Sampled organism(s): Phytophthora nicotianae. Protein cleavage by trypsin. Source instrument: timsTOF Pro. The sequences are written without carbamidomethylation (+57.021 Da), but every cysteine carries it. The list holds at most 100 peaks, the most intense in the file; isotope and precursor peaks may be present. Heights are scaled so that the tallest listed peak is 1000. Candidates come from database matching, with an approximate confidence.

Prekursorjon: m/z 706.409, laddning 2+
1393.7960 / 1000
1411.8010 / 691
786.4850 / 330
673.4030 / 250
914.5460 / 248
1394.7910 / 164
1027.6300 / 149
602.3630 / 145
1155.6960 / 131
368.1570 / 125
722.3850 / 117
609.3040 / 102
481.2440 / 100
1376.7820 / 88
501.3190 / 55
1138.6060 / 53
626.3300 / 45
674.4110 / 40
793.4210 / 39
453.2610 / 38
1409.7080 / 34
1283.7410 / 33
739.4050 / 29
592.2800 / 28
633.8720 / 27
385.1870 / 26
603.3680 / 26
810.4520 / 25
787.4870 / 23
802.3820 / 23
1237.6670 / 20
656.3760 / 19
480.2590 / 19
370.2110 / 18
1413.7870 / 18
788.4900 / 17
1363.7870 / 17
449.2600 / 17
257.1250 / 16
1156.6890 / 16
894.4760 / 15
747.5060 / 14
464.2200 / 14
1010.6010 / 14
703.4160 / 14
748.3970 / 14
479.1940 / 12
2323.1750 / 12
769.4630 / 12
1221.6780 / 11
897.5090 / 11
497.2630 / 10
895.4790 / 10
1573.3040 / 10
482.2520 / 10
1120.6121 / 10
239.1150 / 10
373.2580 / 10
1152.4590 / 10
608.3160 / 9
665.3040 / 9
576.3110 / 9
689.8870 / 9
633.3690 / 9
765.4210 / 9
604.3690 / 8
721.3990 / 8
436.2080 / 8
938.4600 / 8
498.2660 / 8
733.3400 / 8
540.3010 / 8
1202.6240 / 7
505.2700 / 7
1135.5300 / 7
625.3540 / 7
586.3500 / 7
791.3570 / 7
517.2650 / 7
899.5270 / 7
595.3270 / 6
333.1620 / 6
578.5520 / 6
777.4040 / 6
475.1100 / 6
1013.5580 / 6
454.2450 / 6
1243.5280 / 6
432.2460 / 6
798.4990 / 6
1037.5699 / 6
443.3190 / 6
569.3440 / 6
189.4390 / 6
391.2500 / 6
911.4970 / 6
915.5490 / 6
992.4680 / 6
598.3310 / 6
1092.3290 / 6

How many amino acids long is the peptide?
A total of 12 residues.

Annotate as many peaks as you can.
373.2580 → y3
501.3190 → y4
602.3630 → y5
673.4030 → y6
786.4850 → y7
914.5460 → y8
1027.6300 → y9
1155.6960 → y10
1283.7410 → y11
257.1250 → b2
385.1870 → b3
626.3300 → b5
739.4050 → b6
810.4520 → b7
911.4970 → b8
1138.6060 → b10
656.3760 → y6-NH3
769.4630 → y7-NH3
897.5090 → y8-NH3
449.2600 → y8-NH3++
1010.6010 → y9-NH3
569.3440 → y10-H2O++
633.3690 → y11-H2O++
633.8720 → y11-NH3++
239.1150 → b2-H2O
368.1570 → b3-NH3
480.2590 → b4-H2O
481.2440 → b4-NH3
608.3160 → b5-H2O
609.3040 → b5-NH3
721.3990 → b6-H2O
722.3850 → b6-NH3
793.4210 → b7-NH3
894.4760 → b8-NH3
1120.6121 → b10-H2O
598.3310 → a5
1411.8010 → p
370.2110 → internal QQL
498.2660 → internal QQLQ
482.2520 → b4-NH3 isotope
603.3680 → y5 isotope
604.3690 → y5 2nd isotope
674.4110 → y6 isotope
787.4870 → y7 isotope
788.4900 → y7 2nd isotope
895.4790 → b8-NH3 isotope
915.5490 → y8 isotope

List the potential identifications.
* QQQLQLATQVVR (prob. 99%)

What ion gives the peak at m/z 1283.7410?
The ion y11 gives the peak at m/z 1283.7410; it corresponds to the last 11 residues (QQLQLATQVVR), charge 1+.

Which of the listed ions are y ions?
y3, y4, y5, y6, y7, y8, y9, y10 and y11.

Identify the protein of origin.
T-complex protein 1 subunit epsilon (AM587_10003915, A0A0W8CZB5), residues 510 to 521 (not unique: other genes encoding it, 2).